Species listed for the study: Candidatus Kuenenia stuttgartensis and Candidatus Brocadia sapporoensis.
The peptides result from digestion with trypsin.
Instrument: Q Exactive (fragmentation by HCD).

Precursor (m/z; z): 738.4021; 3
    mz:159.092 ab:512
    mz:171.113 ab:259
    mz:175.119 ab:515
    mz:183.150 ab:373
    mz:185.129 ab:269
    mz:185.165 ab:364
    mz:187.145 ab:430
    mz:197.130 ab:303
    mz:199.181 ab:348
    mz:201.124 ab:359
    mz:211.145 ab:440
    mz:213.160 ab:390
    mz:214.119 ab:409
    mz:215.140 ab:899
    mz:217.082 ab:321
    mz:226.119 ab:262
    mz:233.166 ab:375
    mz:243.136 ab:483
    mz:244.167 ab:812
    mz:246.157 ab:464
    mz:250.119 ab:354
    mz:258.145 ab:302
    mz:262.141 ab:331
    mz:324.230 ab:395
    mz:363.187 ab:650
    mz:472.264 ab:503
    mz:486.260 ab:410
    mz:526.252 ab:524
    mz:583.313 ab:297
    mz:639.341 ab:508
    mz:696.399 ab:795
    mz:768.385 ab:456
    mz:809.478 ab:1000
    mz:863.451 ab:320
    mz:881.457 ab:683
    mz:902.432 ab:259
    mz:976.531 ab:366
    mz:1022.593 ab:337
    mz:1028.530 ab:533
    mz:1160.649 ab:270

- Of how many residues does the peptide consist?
  Residues: 18.

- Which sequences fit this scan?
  {"KEDIPLLVNYFLELYTDK": 0.99}

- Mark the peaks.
  809.478 (b(7)), 215.140 (internal LE-CO), 696.399 (b(6)), 881.457 (y(7)), 363.187 (y(3)), 1028.530 (y(8)), 526.252 (y(4)), 639.341 (y(5)), 243.136 (internal LE), 768.385 (y(6)), 211.145 (internal IP), 486.260 (b(4)), 214.119 (internal VN), 324.230 (internal IPL), 213.160 (internal LV), 183.150 (internal IP-CO), 976.531 (b(16)²⁺), 185.165 (internal LV-CO), 1022.593 (b(9)), 262.141 (y(2)), 217.082 (internal TD), 863.451 (y(7)-H2O), 258.145 (b(2)), 583.313 (b(5))

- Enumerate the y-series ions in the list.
  y2, y3, y4, y5, y6, y7 and y8.

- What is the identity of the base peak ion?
  m/z 809.478 is b(7): the first 7 residues (KEDIPLL), charge 1+.